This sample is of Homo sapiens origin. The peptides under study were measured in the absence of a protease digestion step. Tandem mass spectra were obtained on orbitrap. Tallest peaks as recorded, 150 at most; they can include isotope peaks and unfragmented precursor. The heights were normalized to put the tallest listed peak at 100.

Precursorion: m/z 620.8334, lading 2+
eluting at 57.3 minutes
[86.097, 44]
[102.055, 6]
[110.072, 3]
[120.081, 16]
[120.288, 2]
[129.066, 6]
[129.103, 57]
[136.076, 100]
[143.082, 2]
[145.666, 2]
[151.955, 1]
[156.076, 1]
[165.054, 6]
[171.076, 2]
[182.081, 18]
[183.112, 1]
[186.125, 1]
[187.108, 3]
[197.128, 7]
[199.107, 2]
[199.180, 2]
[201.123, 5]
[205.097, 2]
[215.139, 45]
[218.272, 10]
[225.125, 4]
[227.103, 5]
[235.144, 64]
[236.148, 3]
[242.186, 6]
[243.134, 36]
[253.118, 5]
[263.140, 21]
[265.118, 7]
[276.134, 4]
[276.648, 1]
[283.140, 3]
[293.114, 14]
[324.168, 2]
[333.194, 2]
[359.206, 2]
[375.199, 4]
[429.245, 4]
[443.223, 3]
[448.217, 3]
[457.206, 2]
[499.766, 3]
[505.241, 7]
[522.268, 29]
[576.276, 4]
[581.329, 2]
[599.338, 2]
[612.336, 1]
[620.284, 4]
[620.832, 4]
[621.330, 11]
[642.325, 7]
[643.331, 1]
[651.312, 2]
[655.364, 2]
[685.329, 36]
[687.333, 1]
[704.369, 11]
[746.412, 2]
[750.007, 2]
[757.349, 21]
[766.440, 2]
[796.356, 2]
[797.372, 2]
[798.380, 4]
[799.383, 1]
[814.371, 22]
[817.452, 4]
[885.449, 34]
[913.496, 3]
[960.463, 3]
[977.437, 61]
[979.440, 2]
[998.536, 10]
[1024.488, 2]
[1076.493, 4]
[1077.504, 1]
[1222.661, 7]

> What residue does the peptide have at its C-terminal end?
It is tyrosine (Y).

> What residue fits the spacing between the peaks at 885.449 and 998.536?
The spacing comes out at 113.087. That corresponds to leucine or isoleucine (L/I), residue mass 113.084.

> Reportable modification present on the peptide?
No, there is none to report.

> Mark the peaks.
182.081 is y1 | 253.118 is y2 | 457.206 is y4 | 642.325 is y6 | 757.349 is y7 | 885.449 is y8 | 443.223 is y8(2+) | 998.536 is y9 | 499.766 is y9(2+) | 243.134 is b2 | 599.338 is b5 | 225.125 is b2-H2O | 581.329 is b5-H2O | 766.440 is b7-H2O | 913.496 is b8-H2O | 102.055 is a1 | 215.139 is a2 | 620.832 is precursor(2+) | 129.066 is int GA | 186.125 is int GK | 205.097 is int FG | 242.186 is int IK | 276.134 is int FGA | 333.194 is int GKF | 429.245 is int KDGK | 448.217 is int DGKF | 86.097 is L/I immonium | 120.081 is F immonium | 136.076 is Y immonium | 643.331 is y6+i

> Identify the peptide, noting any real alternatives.
- ELIKDGKFGAY - 99%
Likely interfering peptide: YVYEYPSRY, charge 2, m/z 620.29; its peaks: 263.140 is b2 | 522.268 is y4 | 685.329 is y5 | 814.371 is y6 | 977.437 is y7